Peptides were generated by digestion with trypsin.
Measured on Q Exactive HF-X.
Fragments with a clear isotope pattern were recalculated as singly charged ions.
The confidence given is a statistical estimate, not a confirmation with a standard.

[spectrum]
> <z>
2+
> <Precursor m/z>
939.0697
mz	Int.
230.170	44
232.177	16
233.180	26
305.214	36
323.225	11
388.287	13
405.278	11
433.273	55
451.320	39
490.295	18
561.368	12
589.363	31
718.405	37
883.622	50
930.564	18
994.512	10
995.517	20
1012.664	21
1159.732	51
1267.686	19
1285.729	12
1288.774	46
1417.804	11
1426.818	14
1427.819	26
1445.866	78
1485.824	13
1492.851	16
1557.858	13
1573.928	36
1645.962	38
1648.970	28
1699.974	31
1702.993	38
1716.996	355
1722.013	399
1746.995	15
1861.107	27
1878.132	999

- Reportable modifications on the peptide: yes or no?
  Affirmative: a TMTpro tag on the N-terminus, a TMTpro tag on K7 and a TMTpro tag on K8.

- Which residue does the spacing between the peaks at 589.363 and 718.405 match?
  The two peaks differ by 129.042; this matches glutamate (E), residue mass 129.043.

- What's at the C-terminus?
  The residue is lysine (K).

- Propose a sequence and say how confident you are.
  [TMTpro]-QGVEFEK[TMTpro]K[TMTpro] (confidence 99%)

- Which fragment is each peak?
  451.320 y1, 883.622 y2, 1012.664 y3, 1159.732 y4, 1288.774 y5, 433.273 b1, 490.295 b2, 589.363 b3, 718.405 b4, 994.512 b6, 1426.818 b7, 405.278 a1, 561.368 a3, 930.564 precursor-NH3^2, 305.214 tag ion

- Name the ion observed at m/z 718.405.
  m/z 718.405 corresponds to b4, i.e. the first 4 residues (QGVE), charge 1+.

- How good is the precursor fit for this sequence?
  The theoretical m/z is 939.0693, which gives an error of +0.5 ppm.

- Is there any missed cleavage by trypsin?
  The sequence shows 1: after K7.